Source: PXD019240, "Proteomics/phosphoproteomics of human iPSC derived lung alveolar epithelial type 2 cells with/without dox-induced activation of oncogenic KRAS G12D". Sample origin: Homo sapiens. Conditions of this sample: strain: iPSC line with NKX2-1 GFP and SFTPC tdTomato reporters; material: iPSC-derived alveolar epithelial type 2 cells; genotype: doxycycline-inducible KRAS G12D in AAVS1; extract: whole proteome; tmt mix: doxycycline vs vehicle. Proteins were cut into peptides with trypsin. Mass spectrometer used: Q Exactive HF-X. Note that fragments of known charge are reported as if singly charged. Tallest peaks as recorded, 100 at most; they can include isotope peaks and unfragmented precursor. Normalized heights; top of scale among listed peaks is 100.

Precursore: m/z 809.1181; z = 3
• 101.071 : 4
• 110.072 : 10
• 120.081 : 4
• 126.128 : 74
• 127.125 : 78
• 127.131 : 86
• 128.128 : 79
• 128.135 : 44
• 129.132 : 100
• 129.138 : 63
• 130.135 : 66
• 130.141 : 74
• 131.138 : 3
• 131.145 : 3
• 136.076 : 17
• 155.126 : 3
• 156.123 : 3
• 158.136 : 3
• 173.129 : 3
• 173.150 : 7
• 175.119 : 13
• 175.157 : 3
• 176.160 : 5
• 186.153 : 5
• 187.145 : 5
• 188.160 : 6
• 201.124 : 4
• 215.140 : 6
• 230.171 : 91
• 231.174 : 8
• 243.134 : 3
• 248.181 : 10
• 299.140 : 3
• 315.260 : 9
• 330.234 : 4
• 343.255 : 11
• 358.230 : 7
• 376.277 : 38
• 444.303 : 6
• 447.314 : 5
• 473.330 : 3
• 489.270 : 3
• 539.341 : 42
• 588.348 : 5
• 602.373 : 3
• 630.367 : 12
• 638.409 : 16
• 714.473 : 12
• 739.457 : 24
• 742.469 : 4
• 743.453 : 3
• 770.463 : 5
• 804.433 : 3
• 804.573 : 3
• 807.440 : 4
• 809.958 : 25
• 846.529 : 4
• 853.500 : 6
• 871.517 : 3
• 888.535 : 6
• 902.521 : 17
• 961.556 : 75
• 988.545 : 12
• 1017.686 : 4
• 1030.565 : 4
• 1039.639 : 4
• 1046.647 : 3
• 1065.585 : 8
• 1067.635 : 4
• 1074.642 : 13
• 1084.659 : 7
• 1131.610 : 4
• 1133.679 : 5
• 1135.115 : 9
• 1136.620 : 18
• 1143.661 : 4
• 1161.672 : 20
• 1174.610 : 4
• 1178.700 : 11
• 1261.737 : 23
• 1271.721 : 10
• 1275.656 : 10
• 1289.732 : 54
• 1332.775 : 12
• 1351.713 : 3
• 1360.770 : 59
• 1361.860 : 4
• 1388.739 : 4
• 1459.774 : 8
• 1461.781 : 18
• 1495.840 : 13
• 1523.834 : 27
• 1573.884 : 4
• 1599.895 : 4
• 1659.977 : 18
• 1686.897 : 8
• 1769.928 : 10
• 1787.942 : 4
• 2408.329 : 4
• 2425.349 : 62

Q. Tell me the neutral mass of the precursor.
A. Mass (neutral) 2424.332 Da, computed as (m/z − 1.00728) × 3.

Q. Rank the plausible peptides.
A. (+229.16)-QMK(+229.16)DISQAYYTVYK(+229.16), probability 0.99

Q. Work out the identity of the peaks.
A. 129.132 = reporter ion, 230.171 = tag ion, 127.131 = reporter ion, 128.128 = reporter ion, 127.125 = reporter ion, 961.556 = b4, 130.141 = reporter ion, 126.128 = reporter ion, 130.135 = reporter ion, 129.138 = reporter ion, 2425.349 = precursor, 1360.770 = b8, 1289.732 = b7, 128.135 = reporter ion, 539.341 = y2, 376.277 = y1, 1523.834 = b9, 739.457 = y4, 1261.737 = a7, 1161.672 = b6, 1136.620 = y7, 136.076 = immonium Y, 902.521 = y5, 638.409 = y3, 1074.642 = b5, 1495.840 = a9, 1332.775 = a8, 1769.928 = b11-H2O, 1271.721 = b7-H2O, 1686.897 = b10, 1065.585 = y6, 231.174 = tag ion iso1, 358.230 = b1, 1133.679 = a6, 846.529 = b3, 201.124 = int. IS, 330.234 = a1, 101.071 = immonium Q, 1143.661 = b6-H2O, 1787.942 = b11, 131.138 = reporter ion, 131.145 = reporter ion, 173.129 = int. IS-CO, 489.270 = b2, 1351.713 = y9, 1046.647 = a5